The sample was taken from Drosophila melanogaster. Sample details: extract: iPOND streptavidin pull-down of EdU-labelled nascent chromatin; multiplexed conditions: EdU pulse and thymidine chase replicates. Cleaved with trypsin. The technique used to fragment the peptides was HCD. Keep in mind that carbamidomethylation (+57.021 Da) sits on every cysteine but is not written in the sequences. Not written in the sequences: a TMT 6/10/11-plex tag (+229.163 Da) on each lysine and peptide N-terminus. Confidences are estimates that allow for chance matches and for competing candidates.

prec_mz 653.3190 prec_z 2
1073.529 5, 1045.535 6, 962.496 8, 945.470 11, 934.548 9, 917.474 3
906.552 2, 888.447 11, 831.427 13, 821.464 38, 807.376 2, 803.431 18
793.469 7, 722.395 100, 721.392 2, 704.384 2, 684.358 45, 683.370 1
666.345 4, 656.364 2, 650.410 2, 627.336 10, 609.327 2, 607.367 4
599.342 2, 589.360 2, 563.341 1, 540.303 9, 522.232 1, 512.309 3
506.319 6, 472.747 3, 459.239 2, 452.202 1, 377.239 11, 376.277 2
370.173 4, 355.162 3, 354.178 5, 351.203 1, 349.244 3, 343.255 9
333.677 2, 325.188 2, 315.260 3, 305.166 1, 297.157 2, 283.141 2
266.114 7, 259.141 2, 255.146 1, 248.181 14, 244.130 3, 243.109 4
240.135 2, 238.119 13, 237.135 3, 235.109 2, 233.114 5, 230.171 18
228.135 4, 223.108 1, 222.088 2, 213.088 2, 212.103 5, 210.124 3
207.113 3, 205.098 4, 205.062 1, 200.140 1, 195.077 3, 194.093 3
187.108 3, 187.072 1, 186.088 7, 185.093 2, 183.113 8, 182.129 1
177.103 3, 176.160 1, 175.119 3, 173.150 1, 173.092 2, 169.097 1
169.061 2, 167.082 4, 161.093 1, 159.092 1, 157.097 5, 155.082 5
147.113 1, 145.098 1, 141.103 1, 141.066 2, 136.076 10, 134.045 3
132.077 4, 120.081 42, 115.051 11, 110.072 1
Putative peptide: FYSGFGGQVD - almost certain
Matched intensity: 39%
Bonds covered: 9 of 9
Source protein: GM14349p (anon-WO0153538.36, Q9VAC1)
Location: 370-379
Precursor neutral mass: 1304.623 Da
Termini: one end was not made by the enzyme
Matched peaks: 684.358 b4, 120.081 imm. F, 230.171 whole tag, 803.431 a5, 831.427 b5, 945.470 b7, 888.447 b6, 377.239 b1, 136.076 imm. Y, 627.336 b3, 540.303 b2, 1045.535 a8, 1073.529 b8, 233.114 y2, 666.345 b4-H2O, 243.109 internal-GGQ, 349.244 a1, 512.309 a2, 917.474 a7, 134.045 y1, 656.364 a4, 609.327 b3-H2O, 599.342 a3